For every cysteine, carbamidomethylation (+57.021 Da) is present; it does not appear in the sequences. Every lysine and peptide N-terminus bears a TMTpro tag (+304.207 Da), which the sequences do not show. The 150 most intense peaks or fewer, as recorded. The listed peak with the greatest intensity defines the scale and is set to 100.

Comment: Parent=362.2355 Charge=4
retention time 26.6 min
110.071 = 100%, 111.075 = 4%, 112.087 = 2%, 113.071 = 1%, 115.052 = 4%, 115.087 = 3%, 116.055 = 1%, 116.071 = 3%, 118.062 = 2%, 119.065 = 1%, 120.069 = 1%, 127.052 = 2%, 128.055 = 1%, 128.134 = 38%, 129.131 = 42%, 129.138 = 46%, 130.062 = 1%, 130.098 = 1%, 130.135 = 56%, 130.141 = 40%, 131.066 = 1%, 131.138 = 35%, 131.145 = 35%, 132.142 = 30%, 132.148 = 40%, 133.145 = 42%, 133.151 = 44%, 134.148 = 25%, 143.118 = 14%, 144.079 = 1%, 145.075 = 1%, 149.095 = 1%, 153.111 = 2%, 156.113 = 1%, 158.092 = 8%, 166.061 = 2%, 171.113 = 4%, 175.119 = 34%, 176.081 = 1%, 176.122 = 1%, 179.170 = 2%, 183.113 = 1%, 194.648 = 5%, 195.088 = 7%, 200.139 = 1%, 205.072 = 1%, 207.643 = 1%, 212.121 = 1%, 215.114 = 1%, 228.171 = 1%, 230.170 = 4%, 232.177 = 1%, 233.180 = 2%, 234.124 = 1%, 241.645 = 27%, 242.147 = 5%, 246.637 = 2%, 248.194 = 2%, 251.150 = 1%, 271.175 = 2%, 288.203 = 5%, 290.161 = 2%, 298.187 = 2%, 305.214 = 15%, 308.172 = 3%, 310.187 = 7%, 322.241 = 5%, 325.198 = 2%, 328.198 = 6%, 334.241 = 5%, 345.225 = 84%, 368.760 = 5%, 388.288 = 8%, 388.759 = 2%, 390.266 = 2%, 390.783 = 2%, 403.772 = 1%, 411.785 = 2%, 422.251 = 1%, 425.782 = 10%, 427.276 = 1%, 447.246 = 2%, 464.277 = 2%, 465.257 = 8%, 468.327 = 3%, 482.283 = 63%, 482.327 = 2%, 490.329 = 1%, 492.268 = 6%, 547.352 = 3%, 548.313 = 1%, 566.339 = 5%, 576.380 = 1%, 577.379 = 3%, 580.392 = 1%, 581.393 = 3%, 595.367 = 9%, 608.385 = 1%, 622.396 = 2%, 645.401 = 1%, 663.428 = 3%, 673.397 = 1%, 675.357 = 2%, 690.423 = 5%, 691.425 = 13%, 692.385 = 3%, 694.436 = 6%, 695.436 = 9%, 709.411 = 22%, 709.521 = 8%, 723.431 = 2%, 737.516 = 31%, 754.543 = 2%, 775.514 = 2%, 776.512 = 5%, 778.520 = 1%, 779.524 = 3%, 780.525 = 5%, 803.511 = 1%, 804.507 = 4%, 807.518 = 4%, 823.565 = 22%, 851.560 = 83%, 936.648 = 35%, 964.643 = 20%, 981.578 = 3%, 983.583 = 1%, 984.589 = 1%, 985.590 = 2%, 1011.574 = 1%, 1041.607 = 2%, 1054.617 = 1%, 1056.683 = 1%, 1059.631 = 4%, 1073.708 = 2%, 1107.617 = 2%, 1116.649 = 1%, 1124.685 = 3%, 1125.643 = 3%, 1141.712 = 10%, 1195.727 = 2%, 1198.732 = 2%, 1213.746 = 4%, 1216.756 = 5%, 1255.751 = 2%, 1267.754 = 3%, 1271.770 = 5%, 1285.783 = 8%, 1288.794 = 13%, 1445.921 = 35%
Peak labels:
175.12 y1 +R
288.20 y2 +I
345.23 y3 +G
482.28 y4 +H
241.65 y4++
595.37 y5 +I
298.19 y5++
709.41 y6 +N
737.52 b1 +K
851.56 b2 +N
964.64 b3 +I
158.09 y1-NH3
271.18 y2-NH3
328.20 y3-NH3
465.26 y4-NH3
692.39 y6-NH3
709.52 a1
823.57 a2
936.65 a3
1445.92 parent
143.12 int. GI-CO
171.11 int. GI
195.09 int. HG
251.15 int. IH
308.17 int. IHG
110.07 immonium H
112.09 immonium R-NH3
305.21 whole tag
128.13 reporter
129.13 reporter
129.14 reporter
130.14 reporter
130.14 reporter
131.14 reporter
131.15 reporter
132.14 reporter
132.15 reporter
133.15 reporter
133.15 reporter
134.15 reporter
111.08 immonium H 13C
176.12 y1 13C
242.15 y4++ 13C
Matches:
1. KNIHGIR, probability 99%
Formula: C52[13C]14H114N16[15N]4O15
Calculated monoisotopic mass: 1444.9124 Da
Explained intensity: 79%
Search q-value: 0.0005
Observed mass: 1444.913 Da
Peptide ends: one end was not made by the enzyme

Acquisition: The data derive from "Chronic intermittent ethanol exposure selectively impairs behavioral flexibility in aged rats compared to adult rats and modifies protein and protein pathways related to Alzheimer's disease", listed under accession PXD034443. The sample was sourced from Rattus norvegicus. Conditions of this sample: material: hippocampus; time: aged (70 weeks old at start); tmt mix: ethanol gavage and water gavage rats; fraction: 5. Proteins were subjected to digestion with trypsin. Note that the instrument was Q Exactive HF.